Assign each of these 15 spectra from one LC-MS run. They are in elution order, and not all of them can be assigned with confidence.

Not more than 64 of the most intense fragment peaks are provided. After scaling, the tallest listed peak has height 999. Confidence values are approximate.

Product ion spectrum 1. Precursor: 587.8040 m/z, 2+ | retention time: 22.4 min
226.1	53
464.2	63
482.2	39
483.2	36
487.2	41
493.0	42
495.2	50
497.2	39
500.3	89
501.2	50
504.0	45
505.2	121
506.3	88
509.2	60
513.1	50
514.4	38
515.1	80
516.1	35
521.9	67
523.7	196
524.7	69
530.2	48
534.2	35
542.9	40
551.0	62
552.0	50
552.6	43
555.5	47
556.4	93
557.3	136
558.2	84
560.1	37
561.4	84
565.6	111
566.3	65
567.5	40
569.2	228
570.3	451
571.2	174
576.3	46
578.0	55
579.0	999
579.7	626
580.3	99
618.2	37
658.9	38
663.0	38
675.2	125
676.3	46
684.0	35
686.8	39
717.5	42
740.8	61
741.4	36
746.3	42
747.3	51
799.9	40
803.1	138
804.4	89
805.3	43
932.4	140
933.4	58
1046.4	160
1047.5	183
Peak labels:
y4	505.2
y5 +I	618.2
y6 +G	675.2
y7 +Q[+0.9840]	804.4
y9 +GA	932.4
y10 +N	1046.4
y10^2	523.7
b5	500.3
b6 +G	557.3
y4-H2O	487.2
b2-NH3	226.1
b5-H2O	482.2
precursor-H2O^2	579.0
precursor-NH3^2	579.7
y6 M+1	676.3
y7 M+1	805.3
y9 M+1	933.4
Proposed sequence: KNGAQ[+0.9840]GIGLC[+57.0215]R 85%; or KN[+0.9840]GAQGIGLC[+57.0215]R 10%
Formula: C47H83N17O16S | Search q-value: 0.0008 | Order not fixed by the main ion series: G3-A4, G8-R11

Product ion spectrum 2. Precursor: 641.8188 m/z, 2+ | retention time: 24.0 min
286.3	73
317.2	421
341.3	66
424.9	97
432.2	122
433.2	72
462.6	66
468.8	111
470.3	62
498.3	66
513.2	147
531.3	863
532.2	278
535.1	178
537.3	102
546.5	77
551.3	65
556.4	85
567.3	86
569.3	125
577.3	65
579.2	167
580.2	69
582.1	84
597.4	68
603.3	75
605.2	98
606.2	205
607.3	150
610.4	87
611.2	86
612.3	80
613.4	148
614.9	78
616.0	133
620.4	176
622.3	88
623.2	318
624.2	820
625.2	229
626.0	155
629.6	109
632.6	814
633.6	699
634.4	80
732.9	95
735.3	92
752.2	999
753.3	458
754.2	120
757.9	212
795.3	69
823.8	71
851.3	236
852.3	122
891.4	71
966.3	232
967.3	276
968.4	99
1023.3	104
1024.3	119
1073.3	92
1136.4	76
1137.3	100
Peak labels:
y3 +GIK	317.2
y4 +N[+0.9840]	432.2
y5 +V	531.3
b2 +RE	286.3
b6	752.2
b7 +V	851.3
b8 +N[+0.9840]	966.3
b9 +G	1023.3
b10 +I	1136.4
b6-NH3	735.3
precursor-H2O^2	632.6
y5 M+1	532.2
b6 M+1	753.3
b7 M+1	852.3
Proposed sequence: RESTYDVN[+0.9840]GIK 99%
Formula: C54H87N15O21 | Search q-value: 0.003 | Order not fixed by the main ion series: R1-E2, S3-D6

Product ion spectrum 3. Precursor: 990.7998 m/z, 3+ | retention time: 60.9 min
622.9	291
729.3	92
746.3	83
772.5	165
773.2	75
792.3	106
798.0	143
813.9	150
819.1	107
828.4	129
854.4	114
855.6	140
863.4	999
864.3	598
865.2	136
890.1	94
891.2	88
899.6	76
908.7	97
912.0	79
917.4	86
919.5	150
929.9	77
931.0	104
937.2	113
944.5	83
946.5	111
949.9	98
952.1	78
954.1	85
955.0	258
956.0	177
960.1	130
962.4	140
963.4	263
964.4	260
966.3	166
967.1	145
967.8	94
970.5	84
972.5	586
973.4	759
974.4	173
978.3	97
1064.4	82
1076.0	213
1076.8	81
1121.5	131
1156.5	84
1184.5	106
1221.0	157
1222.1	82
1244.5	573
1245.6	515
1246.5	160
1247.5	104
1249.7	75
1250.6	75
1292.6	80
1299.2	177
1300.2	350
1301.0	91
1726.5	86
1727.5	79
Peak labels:
y7	729.3
y8 +V	828.4
y12	1244.5
y12^2	622.9
b15^2	813.9
b16^2 +V	863.4
b17^2 +P	912.0
b21^2	1121.5
b22^2 +A	1156.5
b23^2 +E	1221.0
b25^2 +GT	1300.2
b16-H2O^2	854.4
y12 M+1	1245.6
Proposed sequence: GAMDPSNYYAHGYQAVPGYVVAEGTPVR as its M+1 isotope 45%

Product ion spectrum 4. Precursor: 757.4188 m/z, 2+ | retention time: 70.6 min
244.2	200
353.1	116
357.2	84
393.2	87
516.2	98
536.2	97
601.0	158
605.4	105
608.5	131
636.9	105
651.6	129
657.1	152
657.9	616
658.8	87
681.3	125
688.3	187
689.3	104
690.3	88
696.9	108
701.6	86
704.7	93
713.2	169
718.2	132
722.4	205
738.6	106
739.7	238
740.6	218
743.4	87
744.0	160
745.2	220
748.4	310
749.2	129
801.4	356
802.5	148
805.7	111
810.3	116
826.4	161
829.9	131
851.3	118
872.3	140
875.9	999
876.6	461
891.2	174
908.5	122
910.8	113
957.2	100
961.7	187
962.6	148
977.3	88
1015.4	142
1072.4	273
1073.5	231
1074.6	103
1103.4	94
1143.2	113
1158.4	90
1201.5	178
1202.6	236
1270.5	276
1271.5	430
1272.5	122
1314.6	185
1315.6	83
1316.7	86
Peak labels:
y2 +PK	244.2
y3 +I	357.2
y6 +SIM	688.3
y7 +L	801.4
y10 +N[+0.9840]GV	1072.4
y11 +E	1201.5
y12 +I	1314.6
y12^2	657.9
b7	713.2
b8 +L	826.4
b12	1270.5
precursor-H2O^2	748.4
y6 M+1	689.3
y7 M+1	802.5
y10 M+1	1073.5
y12 M+1	1315.6
Proposed sequence: AQIEN[+0.9840]GVLSIMIPK 98%
Formula: C67H116N16O21S | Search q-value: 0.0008 | Order not fixed by the main ion series: A1-Q2, N5-V7, S9-M11, P13-K14

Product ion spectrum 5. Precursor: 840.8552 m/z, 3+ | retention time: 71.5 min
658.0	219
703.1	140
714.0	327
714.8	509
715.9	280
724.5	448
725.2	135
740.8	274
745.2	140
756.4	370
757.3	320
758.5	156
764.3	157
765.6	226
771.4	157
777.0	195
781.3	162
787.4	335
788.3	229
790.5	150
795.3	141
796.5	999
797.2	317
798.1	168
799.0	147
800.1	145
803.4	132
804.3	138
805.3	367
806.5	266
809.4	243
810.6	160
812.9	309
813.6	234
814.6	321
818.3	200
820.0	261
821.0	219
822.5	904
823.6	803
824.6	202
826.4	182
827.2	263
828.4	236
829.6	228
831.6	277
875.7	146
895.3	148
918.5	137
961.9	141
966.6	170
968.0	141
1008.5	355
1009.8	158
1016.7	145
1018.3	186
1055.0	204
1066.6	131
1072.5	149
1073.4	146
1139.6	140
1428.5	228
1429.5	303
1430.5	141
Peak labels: -
Proposed sequence: no peptide assigned

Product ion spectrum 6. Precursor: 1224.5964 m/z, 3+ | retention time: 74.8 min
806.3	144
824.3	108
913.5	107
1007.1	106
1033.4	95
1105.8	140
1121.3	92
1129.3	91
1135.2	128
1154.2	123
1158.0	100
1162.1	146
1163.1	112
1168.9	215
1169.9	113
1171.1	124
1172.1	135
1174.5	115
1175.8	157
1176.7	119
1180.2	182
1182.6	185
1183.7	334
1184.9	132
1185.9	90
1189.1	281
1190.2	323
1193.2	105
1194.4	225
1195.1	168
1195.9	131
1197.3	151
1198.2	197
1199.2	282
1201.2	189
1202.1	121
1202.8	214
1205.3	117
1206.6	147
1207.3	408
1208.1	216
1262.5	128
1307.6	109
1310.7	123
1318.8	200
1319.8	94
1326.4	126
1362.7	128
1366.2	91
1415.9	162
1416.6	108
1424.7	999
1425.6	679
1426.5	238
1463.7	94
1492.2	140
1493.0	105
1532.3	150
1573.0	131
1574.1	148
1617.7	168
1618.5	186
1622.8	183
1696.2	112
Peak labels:
y24^2	1318.8
y26^2 +PD	1424.7
y30^2	1617.7
b9	824.3
b14	1307.6
Proposed sequence: APIGVGDTIPDGTLPYFDENDQMQN[+0.9840]VSIHSLAAGK 15%; or APIGVGDTIPDGTLPYFDEN[+0.9840]DQMQNVSIHSLAAGK 15%; or APIGVGDTIPDGTLPYFDENDQMQ[+0.9840]NVSIHSLAAGK 5%; or APIGVGDTIPDGTLPYFDENDQ[+0.9840]MQNVSIHSLAAGK 5%

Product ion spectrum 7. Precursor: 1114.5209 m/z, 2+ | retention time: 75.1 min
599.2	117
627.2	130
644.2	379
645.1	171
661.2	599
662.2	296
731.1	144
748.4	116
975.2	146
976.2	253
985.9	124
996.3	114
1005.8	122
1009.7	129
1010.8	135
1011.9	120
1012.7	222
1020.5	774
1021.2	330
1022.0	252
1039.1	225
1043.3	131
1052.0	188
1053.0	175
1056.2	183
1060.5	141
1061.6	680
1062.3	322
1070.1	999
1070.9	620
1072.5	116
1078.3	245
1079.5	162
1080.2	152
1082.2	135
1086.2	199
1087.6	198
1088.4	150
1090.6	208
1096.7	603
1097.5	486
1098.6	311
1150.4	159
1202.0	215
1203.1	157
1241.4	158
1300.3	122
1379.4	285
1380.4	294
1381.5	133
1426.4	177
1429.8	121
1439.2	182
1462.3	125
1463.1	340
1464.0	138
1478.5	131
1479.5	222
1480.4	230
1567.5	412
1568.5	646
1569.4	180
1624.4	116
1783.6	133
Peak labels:
y10	1150.4
y12 +N[+0.9840]N	1379.4
y13 +T	1480.4
y14 +S	1567.5
b6	661.2
b7 +S	748.4
b10 +TN[+0.9840]N	1078.3
b11 +Y	1241.4
b6-NH3	644.2
b7-NH3	731.1
b6-NH3 M+1	645.1
b6 M+1	662.2
y12 M+1	1380.4
Proposed sequence: VNYANVSTN[+0.9840]NYALDEIQEVA 40%; or VNYANVSTNN[+0.9840]YALDEIQEVA 35%

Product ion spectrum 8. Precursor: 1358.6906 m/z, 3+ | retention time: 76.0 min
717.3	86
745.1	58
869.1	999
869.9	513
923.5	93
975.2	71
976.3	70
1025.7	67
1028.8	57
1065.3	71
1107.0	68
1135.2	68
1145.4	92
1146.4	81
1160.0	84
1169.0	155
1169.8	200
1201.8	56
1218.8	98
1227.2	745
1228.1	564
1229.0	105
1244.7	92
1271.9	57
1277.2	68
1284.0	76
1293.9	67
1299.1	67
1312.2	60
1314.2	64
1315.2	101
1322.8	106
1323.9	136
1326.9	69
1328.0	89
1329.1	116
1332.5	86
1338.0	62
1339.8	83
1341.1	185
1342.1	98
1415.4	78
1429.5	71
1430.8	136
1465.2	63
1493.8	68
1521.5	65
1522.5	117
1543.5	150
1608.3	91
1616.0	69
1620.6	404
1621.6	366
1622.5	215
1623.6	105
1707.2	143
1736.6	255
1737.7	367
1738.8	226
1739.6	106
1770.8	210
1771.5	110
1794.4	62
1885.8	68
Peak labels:
y10	1145.4
y11 +V	1244.7
y16^2	869.1
y21^2	1135.2
y23^2 +PS	1227.2
y25^2 +AV	1312.2
y29^2	1543.5
y33^2	1770.8
b15	1620.6
b22^2	1169.0
b25^2 +PPI	1322.8
b27^2 +GQ	1415.4
b36^2	1885.8
y10 M+1	1146.4
b15 M+1	1621.6
Proposed sequence: TLFGNEPTKPDYSAVPSAVFSQPPIGQVGLTEEQAIER as its M+1 isotope 75%; or TLFGNEPTKPDYSAVPSAVFSQPPIGQ[+0.9840]VGLTEEQAIER 10%

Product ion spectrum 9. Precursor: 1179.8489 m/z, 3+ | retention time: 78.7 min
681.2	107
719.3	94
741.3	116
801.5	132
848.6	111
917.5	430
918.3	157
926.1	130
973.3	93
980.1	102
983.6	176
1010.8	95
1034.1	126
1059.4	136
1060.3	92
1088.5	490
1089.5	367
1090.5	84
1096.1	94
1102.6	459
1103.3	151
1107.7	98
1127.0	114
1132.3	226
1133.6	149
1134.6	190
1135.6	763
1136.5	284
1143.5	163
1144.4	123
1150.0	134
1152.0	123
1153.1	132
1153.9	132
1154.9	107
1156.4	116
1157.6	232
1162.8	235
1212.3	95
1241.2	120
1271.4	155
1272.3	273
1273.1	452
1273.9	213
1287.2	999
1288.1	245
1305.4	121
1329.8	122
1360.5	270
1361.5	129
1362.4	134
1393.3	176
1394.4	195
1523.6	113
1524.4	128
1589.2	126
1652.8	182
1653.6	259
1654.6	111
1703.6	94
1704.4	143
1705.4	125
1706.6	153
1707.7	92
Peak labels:
y17^2	917.5
y21^2	1133.6
b22^2	1157.6
b27^2	1394.4
b29^2 +KM	1523.6
b31^2 +EE	1652.8
Proposed sequence: LGLSIEEEEAAEDADMPALEEAGAEESKMEEVD as its M+1 isotope 35%

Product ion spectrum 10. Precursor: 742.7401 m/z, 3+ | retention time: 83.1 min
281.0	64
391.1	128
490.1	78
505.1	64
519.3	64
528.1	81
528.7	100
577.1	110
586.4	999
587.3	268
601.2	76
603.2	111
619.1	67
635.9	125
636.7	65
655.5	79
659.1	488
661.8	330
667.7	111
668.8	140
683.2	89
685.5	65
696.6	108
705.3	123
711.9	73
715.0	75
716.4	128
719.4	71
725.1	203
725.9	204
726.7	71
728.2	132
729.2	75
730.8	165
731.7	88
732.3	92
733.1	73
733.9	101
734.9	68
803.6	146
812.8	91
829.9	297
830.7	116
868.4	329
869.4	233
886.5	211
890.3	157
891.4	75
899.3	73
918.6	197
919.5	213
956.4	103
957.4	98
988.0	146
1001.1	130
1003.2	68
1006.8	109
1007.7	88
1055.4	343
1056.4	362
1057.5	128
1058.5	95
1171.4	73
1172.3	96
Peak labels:
y3 +DQ[+0.9840]K	391.1
y4 +V	490.1
y5 +I	603.2
y8 +ESA	890.3
y11 +PAL	1171.4
y11^2	586.4
y12^2 +V	635.9
y19^2	1006.8
b9	956.4
b10 +V	1055.4
b13^2 +PAL	668.8
b14^2 +E	733.9
b16^2 +SA	812.8
b18^2 +IV	918.6
y14-H2O^2	711.9
b16-H2O^2	803.6
b10^2 or y10-H2O^2	528.7
b11^2 or y11-H2O^2	577.1
y8 M+1	891.4
Proposed sequence: TLYSALHGLVPALESAIVDQ[+0.9840]K 85%
Formula: C101H164N24O32 | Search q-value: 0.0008 | Order not fixed by the main ion series: T1-L2, Y3-L9, P11-L13, S15-A16, D19-K21

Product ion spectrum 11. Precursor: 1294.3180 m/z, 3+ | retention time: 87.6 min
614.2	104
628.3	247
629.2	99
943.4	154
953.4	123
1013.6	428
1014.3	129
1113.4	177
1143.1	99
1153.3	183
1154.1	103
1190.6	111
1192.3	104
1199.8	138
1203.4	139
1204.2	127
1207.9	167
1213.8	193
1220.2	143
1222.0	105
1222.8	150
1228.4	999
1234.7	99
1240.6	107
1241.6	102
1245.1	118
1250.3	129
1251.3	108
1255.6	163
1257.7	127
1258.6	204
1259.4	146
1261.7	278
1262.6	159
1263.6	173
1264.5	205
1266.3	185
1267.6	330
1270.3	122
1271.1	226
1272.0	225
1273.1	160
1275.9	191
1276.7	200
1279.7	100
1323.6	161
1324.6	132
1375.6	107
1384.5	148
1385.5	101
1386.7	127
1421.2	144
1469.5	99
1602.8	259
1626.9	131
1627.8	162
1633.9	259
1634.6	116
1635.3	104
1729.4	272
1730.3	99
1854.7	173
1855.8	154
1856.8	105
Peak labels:
y5	628.3
y8 +AED	943.4
y10 +GL	1113.4
y12 +PL	1323.6
y19^2	1013.6
y24^2	1255.6
y27^2 +PAY	1421.2
y32^2	1633.9
b5	614.2
b24^2	1222.0
b32^2	1626.9
y17-NH3 or b18	1854.7
y5 M+1	629.2
y12 M+1	1324.6
Proposed sequence: KGEWLPGLASPAYLNGSLPGDNGFDPLGLAEDPENLR as its M+1 isotope 75%; or KGEWLPGLASPAYLN[+0.9840]GSLPGDNGFDPLGLAEDPENLR 10%

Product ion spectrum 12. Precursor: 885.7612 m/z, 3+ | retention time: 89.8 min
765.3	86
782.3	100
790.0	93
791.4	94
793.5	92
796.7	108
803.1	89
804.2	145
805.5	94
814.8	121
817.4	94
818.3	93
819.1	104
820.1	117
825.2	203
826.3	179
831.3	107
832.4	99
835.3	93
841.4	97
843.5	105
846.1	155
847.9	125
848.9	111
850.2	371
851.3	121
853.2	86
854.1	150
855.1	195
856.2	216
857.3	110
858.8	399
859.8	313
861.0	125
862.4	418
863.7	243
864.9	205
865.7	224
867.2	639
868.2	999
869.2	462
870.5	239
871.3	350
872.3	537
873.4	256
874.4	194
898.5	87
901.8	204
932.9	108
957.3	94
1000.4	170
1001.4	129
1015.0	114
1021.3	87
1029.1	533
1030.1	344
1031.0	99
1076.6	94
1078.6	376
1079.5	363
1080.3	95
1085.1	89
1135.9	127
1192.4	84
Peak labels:
y18^2	1029.1
y19^2 +V	1078.6
b18^2	898.5
y17^2 or b20^2	1000.4
Proposed sequence: AAGADIVGGDDLIEQIKEGFMDFDK as its M+1 isotope 50%

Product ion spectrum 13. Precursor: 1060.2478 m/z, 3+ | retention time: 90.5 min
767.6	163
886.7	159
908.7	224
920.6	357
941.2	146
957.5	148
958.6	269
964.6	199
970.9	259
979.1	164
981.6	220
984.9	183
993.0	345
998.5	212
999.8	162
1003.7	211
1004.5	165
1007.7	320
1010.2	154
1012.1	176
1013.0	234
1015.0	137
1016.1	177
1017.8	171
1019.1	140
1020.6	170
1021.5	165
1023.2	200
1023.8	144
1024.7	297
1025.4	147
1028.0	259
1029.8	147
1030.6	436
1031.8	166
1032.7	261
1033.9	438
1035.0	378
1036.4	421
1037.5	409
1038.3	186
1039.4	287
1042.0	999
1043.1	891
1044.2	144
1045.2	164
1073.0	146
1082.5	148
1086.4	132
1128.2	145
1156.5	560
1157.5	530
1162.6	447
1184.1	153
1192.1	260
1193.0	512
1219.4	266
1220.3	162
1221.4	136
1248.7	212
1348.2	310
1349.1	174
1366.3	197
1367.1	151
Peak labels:
y17^2	908.7
y21^2	1128.2
y22^2 +G	1156.5
y23^2 +A	1192.1
y24^2 +L	1248.7
y26^2 +AQ	1348.2
y30^3 or b11	1036.4
Proposed sequence: ALINAAQLAGINVLSLINEHSGAALQYGIDK as its M+1 isotope 65%

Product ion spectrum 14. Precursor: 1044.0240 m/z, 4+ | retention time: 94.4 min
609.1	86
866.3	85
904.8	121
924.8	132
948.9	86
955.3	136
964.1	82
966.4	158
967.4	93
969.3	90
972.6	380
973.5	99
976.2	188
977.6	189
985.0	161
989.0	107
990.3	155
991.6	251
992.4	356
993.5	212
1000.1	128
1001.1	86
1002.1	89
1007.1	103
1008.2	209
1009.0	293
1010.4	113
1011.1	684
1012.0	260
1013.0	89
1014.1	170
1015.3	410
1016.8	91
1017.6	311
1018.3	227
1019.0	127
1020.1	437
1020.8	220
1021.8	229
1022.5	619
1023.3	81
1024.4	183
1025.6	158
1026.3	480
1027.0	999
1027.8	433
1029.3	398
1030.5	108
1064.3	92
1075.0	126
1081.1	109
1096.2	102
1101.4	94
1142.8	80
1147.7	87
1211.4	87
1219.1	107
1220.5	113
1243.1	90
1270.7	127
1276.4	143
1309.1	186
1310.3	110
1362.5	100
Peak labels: -
Proposed sequence: none found

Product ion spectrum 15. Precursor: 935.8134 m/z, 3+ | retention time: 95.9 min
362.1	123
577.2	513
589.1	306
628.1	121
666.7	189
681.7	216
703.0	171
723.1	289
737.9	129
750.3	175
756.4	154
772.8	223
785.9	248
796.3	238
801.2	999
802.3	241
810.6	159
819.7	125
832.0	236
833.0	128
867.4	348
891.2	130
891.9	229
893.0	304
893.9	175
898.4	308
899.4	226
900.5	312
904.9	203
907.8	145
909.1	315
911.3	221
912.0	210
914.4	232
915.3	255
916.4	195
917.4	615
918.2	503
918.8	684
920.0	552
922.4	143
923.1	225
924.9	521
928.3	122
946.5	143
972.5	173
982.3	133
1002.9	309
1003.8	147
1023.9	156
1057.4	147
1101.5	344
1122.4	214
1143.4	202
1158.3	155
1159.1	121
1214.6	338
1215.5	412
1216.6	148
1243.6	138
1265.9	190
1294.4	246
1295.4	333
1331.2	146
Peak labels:
y7	801.2
y8 +L	914.4
y11 +AND	1214.6
y13^2 +LF	737.9
b7	628.1
b8 +Q	756.4
b13^2	666.7
b14^2 +L	723.1
b15^2 +F	796.3
b16^2 +A	832.0
b18^2 +ND	946.5
b19^2 +L	1002.9
b24^2	1265.9
b12-NH3	1243.6
y7 M+1	802.3
Proposed sequence: SSADPGLQILDYALFANDLPSEIVEK 90%
Formula: C126H197N29O43 | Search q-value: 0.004 | Order not fixed by the main ion series: S1-L7, I9-A13, N17-D18, P20-V24, E25-K26

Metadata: The digesting enzyme was trypsin. The spectra were recorded with CID fragmentation. The fragment scans are low resolution (about ±0.5 m/z).